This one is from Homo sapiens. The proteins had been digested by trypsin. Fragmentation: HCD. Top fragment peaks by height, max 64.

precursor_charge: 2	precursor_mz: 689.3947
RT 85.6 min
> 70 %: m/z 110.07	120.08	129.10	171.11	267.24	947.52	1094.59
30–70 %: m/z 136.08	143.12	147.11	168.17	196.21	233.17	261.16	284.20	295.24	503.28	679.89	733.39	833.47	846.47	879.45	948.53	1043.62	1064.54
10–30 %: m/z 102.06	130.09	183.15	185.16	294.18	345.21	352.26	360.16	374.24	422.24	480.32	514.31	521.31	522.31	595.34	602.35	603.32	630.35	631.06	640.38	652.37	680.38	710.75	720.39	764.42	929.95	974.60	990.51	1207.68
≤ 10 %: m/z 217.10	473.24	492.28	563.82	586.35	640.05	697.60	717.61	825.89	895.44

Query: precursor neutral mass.
The value is 1376.775 Da, the product of (m/z − 1.00728) and 2.

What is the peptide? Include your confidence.
VAIFTLMVEINK (high)

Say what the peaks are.
y1 147.11
y2 261.16
y3 374.24
y4 503.28
y5 602.35
y6 733.39
y7 846.47
y8 947.52
y9 1094.59
y10 1207.68
b2 171.11
b3 284.20
y1-H2O 129.10
y1-NH3 130.09
y10-H2O++ 595.34
b5-H2O 514.31
a2 143.12
precursor-H2O++ 680.38
internal MVE 360.16
internal LMVE 473.24
E immonium 102.06
F immonium 120.08

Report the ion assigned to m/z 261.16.
The peak at m/z 261.16 belongs to y2, i.e. the last 2 residues (NK), charge 1+.

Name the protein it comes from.
Transcription intermediary factor 1-alpha (TRIM24, O15164), residues 311 to 322.

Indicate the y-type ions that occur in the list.
y1, y2, y3, y4, y5, y6, y7, y8, y9 and y10.